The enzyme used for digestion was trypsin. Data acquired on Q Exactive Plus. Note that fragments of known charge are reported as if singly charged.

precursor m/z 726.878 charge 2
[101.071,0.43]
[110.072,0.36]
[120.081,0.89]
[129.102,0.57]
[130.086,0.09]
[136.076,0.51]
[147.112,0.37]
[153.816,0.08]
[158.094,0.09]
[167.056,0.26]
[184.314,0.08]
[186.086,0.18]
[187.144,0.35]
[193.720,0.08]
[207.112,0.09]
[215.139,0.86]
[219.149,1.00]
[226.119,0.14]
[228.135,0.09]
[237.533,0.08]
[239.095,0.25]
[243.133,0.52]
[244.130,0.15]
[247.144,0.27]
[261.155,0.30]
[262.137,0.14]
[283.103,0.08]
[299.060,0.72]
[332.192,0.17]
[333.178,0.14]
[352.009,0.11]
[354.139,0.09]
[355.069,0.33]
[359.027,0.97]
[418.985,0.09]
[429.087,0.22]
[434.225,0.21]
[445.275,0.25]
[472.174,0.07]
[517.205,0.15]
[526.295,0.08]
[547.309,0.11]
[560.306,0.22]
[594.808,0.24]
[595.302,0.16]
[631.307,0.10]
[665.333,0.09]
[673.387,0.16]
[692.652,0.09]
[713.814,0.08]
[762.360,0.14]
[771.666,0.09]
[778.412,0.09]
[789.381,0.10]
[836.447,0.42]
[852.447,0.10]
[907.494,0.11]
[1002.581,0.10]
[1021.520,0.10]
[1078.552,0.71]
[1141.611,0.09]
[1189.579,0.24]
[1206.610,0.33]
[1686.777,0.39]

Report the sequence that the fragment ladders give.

The 2+ precursor ion, m/z 726.878, has neutral mass 1451.741 Da.

Take water plus a proton (19.018) as the start and read the y series from the C-terminus:
y1 147.112: +128.094 = K
y2 261.155: +114.043 = N
y3 332.192: +71.037 = A
y4 445.275: +113.083 = L/I
y5 560.306: +115.031 = D
y6 673.387: +113.081 = L/I
y7 836.447: +163.060 = Y
y8 907.494: +71.047 = A
y9 1021.520: +114.026 = N
y10 1078.552: +57.032 = G
y11 1206.610: +128.058 = Q
What remains between the final y ion and the whole peptide (MH+)? 246.14 = a gap, perhaps F + V

Combined: <gap 246.14>QGNAYLDLANK. These steps give only the mass of each gap. L is written for L/I.

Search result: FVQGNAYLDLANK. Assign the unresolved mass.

The gap of 246.14 is FV, calculated 246.137.
Total: 1451.741 Da calculated, 1451.741 Da from the precursor.

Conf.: 99%
Identified fragments: 101.071 = imm(Q) | 120.081 = imm(F) | 129.102 = y1-H2O | 130.086 = y1-NH3 | 136.076 = imm(Y) | 147.112 = y1 | 158.094 = int. QG-CO | 186.086 = int. QG | 219.149 = a2 | 228.135 = int. VQ | 244.130 = y2-NH3 | 247.144 = b2 | 261.155 = y2 | 332.192 = y3 | 445.275 = y4 | 560.306 = y5 | 594.808 = y11-H2O^2 | 595.302 = y11-NH3^2 | 673.387 = y6 | 762.360 = b7-H2O | 836.447 = y7 | 907.494 = y8 | 1021.520 = y9 | 1078.552 = y10 | 1189.579 = y11-NH3 | 1206.610 = y11